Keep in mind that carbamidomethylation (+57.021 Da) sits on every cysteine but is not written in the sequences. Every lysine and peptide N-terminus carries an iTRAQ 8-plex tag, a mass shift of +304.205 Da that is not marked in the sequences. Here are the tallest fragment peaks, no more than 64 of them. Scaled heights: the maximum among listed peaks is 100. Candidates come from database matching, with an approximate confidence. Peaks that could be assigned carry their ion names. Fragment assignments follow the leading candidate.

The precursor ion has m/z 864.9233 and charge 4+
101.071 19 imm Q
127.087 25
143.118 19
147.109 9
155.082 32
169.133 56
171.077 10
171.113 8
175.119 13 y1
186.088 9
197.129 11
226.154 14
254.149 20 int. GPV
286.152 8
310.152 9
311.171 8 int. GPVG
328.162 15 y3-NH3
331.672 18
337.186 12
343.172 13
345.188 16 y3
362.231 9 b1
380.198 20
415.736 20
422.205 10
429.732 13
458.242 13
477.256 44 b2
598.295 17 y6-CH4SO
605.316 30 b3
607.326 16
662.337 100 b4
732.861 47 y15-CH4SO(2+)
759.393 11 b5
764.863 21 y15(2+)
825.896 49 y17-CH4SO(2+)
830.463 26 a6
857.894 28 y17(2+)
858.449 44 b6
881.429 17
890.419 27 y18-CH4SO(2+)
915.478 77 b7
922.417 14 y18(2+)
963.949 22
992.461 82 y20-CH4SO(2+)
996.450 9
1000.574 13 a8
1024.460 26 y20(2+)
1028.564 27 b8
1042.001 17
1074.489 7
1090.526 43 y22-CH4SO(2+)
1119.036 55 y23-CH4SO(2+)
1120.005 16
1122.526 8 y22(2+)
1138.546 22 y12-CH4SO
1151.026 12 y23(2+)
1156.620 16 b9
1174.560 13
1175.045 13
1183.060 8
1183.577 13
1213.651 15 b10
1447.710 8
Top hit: GDQGPVGLQGPVGFEGEP(ox)GRP(ox)GSP(ox)GLP(ox)GM(ox)P(ox)GR
ID confidence: 0.65
Competing matches: something unlisted (0.35)
Observed mass: 3455.664 Da

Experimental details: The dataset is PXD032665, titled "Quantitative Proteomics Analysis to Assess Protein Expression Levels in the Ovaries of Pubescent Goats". Species sampled: Capra hircus. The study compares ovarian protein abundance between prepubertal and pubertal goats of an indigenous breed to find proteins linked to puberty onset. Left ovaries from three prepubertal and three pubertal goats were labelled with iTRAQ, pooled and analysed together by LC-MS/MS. Conditions of this sample: strain: Anhui white goat; material: ovary; itraq mix: prepubertal and pubertal ovaries. The protein sample was treated with trypsin for digestion. Instrument for these spectra: Q Exactive HF.